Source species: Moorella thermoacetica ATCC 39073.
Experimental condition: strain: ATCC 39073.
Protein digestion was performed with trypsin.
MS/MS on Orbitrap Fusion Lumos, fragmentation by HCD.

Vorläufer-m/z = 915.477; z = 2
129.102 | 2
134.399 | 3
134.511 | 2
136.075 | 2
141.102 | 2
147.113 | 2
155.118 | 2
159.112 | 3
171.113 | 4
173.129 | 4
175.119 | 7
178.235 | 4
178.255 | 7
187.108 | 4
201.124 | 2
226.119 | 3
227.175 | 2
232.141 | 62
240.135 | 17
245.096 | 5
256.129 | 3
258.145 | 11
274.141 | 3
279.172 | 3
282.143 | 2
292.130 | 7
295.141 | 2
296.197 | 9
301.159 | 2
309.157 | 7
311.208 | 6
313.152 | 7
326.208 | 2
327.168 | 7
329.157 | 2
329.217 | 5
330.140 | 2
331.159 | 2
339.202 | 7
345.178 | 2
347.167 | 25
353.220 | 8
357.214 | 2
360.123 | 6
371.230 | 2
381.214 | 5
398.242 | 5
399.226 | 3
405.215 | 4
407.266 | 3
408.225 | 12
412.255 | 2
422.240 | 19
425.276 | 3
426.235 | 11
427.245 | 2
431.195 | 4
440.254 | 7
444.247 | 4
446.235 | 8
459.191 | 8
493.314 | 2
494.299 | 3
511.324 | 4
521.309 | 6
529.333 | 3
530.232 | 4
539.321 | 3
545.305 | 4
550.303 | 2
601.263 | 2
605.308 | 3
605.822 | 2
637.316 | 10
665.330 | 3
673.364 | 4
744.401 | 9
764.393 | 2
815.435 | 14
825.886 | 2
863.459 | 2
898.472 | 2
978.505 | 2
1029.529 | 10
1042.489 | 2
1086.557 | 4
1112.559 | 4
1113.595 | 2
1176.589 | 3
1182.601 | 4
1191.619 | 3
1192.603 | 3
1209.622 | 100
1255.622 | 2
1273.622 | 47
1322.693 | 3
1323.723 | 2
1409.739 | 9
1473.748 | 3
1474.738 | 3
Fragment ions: 175.12 [y1 +R] | 232.14 [y2 +G] | 347.17 [y3 +N[Deamidated]] | 446.24 [y4 +V] | 545.31 [y5 +V] | 673.36 [y6 +Q] | 744.40 [y7 +A] | 815.44 [y8 +A] | 1029.53 [y10 +DV] | 1273.62 [y12 +PM[Oxidation]] | 637.32 [y12++] | 1473.75 [y14 +SI] | 171.11 [b2 +LG] | 258.15 [b3 +S] | 357.21 [b4 +V] | 444.25 [b5 +S] | 1086.56 [b11] | 329.16 [y3-H2O] | 330.14 [y3-NH3] | 1209.62 [y12-CH4SO] | 1255.62 [y12-H2O] | 1409.74 [y14-CH4SO] | 240.14 [b3-H2O] | 339.20 [b4-H2O] | 426.24 [b5-H2O] | 539.32 [b6-H2O] | 329.22 [a4] | 159.11 [internal SV-CO] | 173.13 [internal SI-CO] | 187.11 [internal SV] | 201.12 [internal SI] | 245.10 [internal PM[Oxidation]] | 256.13 [internal SVS-H2O] | 274.14 [internal SVS] | 331.16 [internal GSVS] | 360.12 [internal PM[Oxidation]D] | 398.24 [internal AQVV] | 459.19 [internal PM[Oxidation]DV] | 530.23 [internal PM[Oxidation]DVA] | 601.26 [internal PM[Oxidation]DVAA]
Best candidate: LGSVSIPM[Oxidation]DVAAQVVN[Deamidated]GR
Certainty: very high, 99%
Could also be: none
Molecular formula: C77H132N22O27S
Calculated mass: 1828.9353 Da
Cleavages seen: 14 of 17
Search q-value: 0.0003
From protein: Copper amine oxidase-like protein (Moth_2343, Q2RG10)
Position in protein: 704-721
Organism: Moorella thermoacetica
Residues whose order the peaks leave open: L1-G2, P7-M8, D9-V10